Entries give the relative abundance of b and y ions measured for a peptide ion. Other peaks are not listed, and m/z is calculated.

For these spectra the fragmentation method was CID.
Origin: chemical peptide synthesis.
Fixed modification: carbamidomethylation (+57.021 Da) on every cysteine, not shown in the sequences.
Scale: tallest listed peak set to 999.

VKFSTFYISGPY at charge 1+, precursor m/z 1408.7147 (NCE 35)
<peaks>
423.187 ... 16 y4
462.271 ... 31 b4
536.271 ... 50 y5
563.319 ... 60 b5
699.335 ... 73 y6
710.387 ... 237 b6
846.403 ... 136 y7
873.451 ... 389 b7
947.451 ... 28 y8
986.535 ... 999 b8
1034.483 ... 24 y9
1073.567 ... 447 b9
1130.588 ... 604 b10
1181.551 ... 20 y10
1227.641 ... 69 b11
1309.646 ... 16 y11
</peaks>

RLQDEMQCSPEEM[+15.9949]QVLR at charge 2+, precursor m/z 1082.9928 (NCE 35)
<peaks>
387.271 ... 19 y3
398.251 ... 43 b3
513.278 ... 999 b4
515.330 ... 25 y4
531.229 ... 8 b8^2
574.745 ... 3 b9^2
623.271 ... 12 b10^2
642.321 ... 170 b5
662.365 ... 99 y5
752.314 ... 10 b12^2
762.336 ... 7 y12^2
773.361 ... 62 b6
791.408 ... 153 y6
825.831 ... 11 b13^2
826.857 ... 5 y13^2
884.371 ... 12 y14^2
889.861 ... 30 b14^2
901.420 ... 98 b7
920.451 ... 12 y7
939.395 ... 23 b15^2
995.937 ... 6 b16^2
1017.503 ... 82 y8
1061.450 ... 155 b8
1104.535 ... 33 y9
1148.482 ... 153 b9
1245.535 ... 3 b10
1264.566 ... 41 y10
1374.578 ... 336 b11
1392.625 ... 22 y11
1503.620 ... 340 b12
1523.665 ... 108 y12
1650.656 ... 16 b13
1652.708 ... 549 y13
1767.735 ... 27 y14
1778.714 ... 16 b14
1877.783 ... 4 b15
1895.793 ... 13 y15
1990.867 ... 31 b16
</peaks>

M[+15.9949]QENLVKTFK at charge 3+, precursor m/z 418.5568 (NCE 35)
<peaks>
147.113 ... 61 y1
198.118 ... 4 y3^2
262.166 ... 164 y4^2
276.101 ... 178 b2
294.181 ... 56 y2
311.700 ... 193 y5^2
368.242 ... 111 y6^2
395.229 ... 309 y3
405.144 ... 102 b3
425.263 ... 360 y7^2
430.221 ... 21 b7^2
480.745 ... 732 b8^2
489.785 ... 999 y8^2
519.187 ... 170 b4
523.324 ... 514 y4
553.814 ... 249 y9^2
554.279 ... 312 b9^2
622.392 ... 188 y5
632.271 ... 266 b5
731.339 ... 52 b6
735.476 ... 20 y6
849.519 ... 6 y7
859.434 ... 14 b7
960.482 ... 9 b8
978.562 ... 3 y8
</peaks>

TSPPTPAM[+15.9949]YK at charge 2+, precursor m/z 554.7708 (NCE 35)
<peaks>
189.087 ... 4 b2
286.140 ... 1 b3
310.176 ... 1 y2
313.154 ... 1 y5^2
363.678 ... 1 y6^2
383.193 ... 1 b4
412.205 ... 2 y7^2
460.731 ... 999 y8^2
484.240 ... 4 b5
504.247 ... 5 y9^2
528.249 ... 1 y4
581.293 ... 1 b6
625.301 ... 9 y5
652.330 ... 1 b7
726.349 ... 2 y6
799.365 ... 1 b8
823.402 ... 20 y7
920.455 ... 20 y8
962.429 ... 1 b9
</peaks>

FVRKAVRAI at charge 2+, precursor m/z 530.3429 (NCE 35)
<peaks>
203.139 ... 5 y2
247.144 ... 80 b2
329.224 ... 5 y6^2
351.227 ... 3 b6^2
359.240 ... 56 y3
403.245 ... 148 b3
407.275 ... 54 y7^2
429.277 ... 478 b7^2
456.809 ... 127 y8^2
458.309 ... 75 y4
464.796 ... 999 b8^2
531.340 ... 3 b4
602.377 ... 27 b5
657.441 ... 248 y6
701.446 ... 39 b6
813.542 ... 178 y7
912.610 ... 14 y8
928.584 ... 21 b8
</peaks>

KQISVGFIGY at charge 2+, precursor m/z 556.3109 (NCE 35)
<peaks>
182.081 ... 175 y1
239.103 ... 512 y2
257.161 ... 32 b2
307.187 ... 14 b6^2
352.187 ... 365 y3
370.245 ... 291 b3
380.721 ... 22 b7^2
437.263 ... 50 b8^2
457.277 ... 151 b4
465.774 ... 120 b9^2
499.255 ... 46 y4
556.277 ... 6 y5
556.345 ... 6 b5
613.367 ... 56 b6
655.345 ... 114 y6
742.377 ... 325 y7
760.435 ... 523 b7
855.461 ... 73 y8
873.519 ... 999 b8
930.541 ... 331 b9
983.520 ... 2 y9
</peaks>

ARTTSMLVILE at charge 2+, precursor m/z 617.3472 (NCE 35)
<peaks>
228.146 ... 15 b2
259.140 ... 4 b5^2
261.145 ... 182 y2
324.660 ... 1 b6^2
329.193 ... 9 b3
374.229 ... 117 y3
381.202 ... 14 b7^2
430.241 ... 14 b4
430.737 ... 106 b8^2
473.297 ... 60 y4
487.279 ... 746 b9^2
517.273 ... 14 b5
543.821 ... 999 b10^2
581.829 ... 20 y10^2
586.381 ... 34 y5
648.313 ... 27 b6
717.422 ... 8 y6
761.397 ... 53 b7
804.454 ... 10 y7
860.466 ... 397 b8
905.501 ... 5 y8
973.550 ... 540 b9
1006.549 ... 19 y9
1086.634 ... 59 b10
</peaks>

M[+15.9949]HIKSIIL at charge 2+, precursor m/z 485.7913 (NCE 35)
<peaks>
245.186 ... 157 y2
285.102 ... 124 b2
287.202 ... 2 y5^2
307.160 ... 1 b5^2
358.270 ... 4 y3
363.702 ... 104 b6^2
398.186 ... 279 b3
412.274 ... 15 y7^2
420.244 ... 999 b7^2
445.302 ... 60 y4
526.281 ... 73 b4
573.397 ... 114 y5
613.313 ... 16 b5
686.481 ... 159 y6
726.397 ... 346 b6
823.540 ... 14 y7
839.481 ... 280 b7
</peaks>

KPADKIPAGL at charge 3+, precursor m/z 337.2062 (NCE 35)
<peaks>
132.102 ... 105 y1
149.100 ... 1 b3^2
189.123 ... 76 y2
206.613 ... 3 b4^2
226.155 ... 29 b2
260.160 ... 28 y3
270.661 ... 13 b5^2
297.192 ... 8 b3
299.700 ... 12 y6^2
327.203 ... 197 b6^2
357.213 ... 100 y4
375.729 ... 65 b7^2
392.732 ... 38 y8^2
411.248 ... 240 b8^2
412.219 ... 133 b4
439.758 ... 999 b9^2
470.297 ... 19 y5
540.314 ... 4 b5
598.392 ... 3 y6
653.398 ... 3 b6
713.419 ... 1 y7
750.451 ... 1 b7
</peaks>